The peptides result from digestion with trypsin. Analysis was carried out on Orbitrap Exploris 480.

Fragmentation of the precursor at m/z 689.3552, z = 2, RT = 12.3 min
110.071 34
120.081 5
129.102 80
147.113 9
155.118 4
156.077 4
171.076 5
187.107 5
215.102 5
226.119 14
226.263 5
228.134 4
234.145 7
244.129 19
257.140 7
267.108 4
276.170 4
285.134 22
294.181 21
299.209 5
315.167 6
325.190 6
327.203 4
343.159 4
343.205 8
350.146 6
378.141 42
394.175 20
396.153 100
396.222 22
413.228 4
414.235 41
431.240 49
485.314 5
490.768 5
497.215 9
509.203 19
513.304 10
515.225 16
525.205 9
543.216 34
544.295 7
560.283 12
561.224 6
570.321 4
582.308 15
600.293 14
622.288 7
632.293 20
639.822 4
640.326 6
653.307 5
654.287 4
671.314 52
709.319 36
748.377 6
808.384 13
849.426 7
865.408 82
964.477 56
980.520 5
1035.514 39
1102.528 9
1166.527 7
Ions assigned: y1 +K (147.113), y2 +S (234.145), y3 +C[Carbamidomethyl] (394.175), y4 +D (509.203), y5 +I (622.288), y6 +S (709.319), y7 +V (808.384), y8 +G (865.408), y9 +V (964.477), y10 +A (1035.514), y11++ +K (582.308), y12++ +D (639.822), b2 +VD (215.102), b4 +KA (414.235), b5 +V (513.304), b6 +G (570.321), y1-H2O (129.102), b3-H2O (325.190), b4-H2O (396.222), a2 (187.107), int GVS-H2O (226.119), int AVG (228.134), int GVS (244.129), int KAV (299.209), int DKA (315.167), int AVGV (327.203), y12++ M+1 (640.326)
Peptide call: VDKAVGVSIDC[Carbamidomethyl]SK [0.99]
Monoisotopic mass: 1376.6970 Da | Mass error: -0.8 ppm | Share of listed intensity explained: 49% | Bond coverage: 12 of 12 | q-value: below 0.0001